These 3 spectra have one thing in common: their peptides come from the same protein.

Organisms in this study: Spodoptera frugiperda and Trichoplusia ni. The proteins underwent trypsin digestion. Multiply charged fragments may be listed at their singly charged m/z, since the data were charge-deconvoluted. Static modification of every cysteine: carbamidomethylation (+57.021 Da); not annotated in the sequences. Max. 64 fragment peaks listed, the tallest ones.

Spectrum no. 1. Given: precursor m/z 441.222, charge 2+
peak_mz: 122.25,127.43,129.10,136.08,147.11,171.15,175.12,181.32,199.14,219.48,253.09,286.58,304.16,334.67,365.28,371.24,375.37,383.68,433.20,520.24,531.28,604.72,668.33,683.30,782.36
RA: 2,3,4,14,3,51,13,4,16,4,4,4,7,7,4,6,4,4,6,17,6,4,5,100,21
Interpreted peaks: 175.12 y1 +R, 304.16 y2 +E, 433.20 y3 +E, 520.24 y4 +S, 683.30 y5 +Y, 782.36 y6 +V, 199.14 b2 +VV, 171.15 a2, 136.08 imm(Y)
Top hit: VVYSEER (confidence 0.99)

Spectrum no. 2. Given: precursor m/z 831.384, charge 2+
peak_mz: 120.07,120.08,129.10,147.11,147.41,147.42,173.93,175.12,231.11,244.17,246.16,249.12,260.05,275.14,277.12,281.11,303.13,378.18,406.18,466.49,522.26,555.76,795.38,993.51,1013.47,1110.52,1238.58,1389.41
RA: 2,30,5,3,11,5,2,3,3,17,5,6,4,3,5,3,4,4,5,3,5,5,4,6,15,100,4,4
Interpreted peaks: 175.12 y1 +R, 246.16 y2 +A, 522.26 y4 +FE, 1013.47 y9, 1110.52 y10 +P, 555.76 y10(2+), 1238.58 y12 +GA, 277.12 b2 +EF, 406.18 b3-H2O, 249.12 a2, 120.08 imm(F)
Top hit: EFFGAPGGVYDFEAR (confidence 0.99)

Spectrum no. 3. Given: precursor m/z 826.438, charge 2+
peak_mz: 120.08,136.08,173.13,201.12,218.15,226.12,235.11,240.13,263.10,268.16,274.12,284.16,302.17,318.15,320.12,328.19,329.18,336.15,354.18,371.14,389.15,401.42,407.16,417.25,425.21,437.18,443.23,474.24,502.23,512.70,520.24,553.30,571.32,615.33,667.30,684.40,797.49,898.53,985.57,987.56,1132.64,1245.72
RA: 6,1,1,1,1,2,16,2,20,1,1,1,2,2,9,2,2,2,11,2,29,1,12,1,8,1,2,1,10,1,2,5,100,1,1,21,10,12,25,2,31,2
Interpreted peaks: 218.15 y2 +AK, 417.25 y4 +AQ, 571.32 y6 +PG, 684.40 y7 +L, 797.49 y8 +L, 898.53 y9 +T, 985.57 y10 +S, 1132.64 y11 +F, 1245.72 y12 +I, 263.10 b2 +DF, 320.12 b3 +G, 407.16 b4 +S, 520.24 b5 +I, 667.30 b6 +F, 201.12 y2-NH3, 329.18 y3-NH3, 389.15 b4-H2O, 502.23 b5-H2O, 235.11 a2, 226.12 internal PGA, 268.16 internal LPG, 284.16 internal STL-H2O, 302.17 internal STL, 354.18 internal PGAQ, 425.21 internal PGAQA, 120.08 imm(F)
Top hit: DFGSIFSTLLPGAQAK (confidence 0.99)

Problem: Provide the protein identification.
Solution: Structural maintenance of chromosomes protein (LOC113492451, A0A7E5VBM4, Trichoplusia ni).

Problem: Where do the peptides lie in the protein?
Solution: VVYSEER (464-470), EFFGAPGGVYDFEAR (943-957), DFGSIFSTLLPGAQAK (1037-1052).

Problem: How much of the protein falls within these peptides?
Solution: Coverage by residue: 38 of 1172 (3%).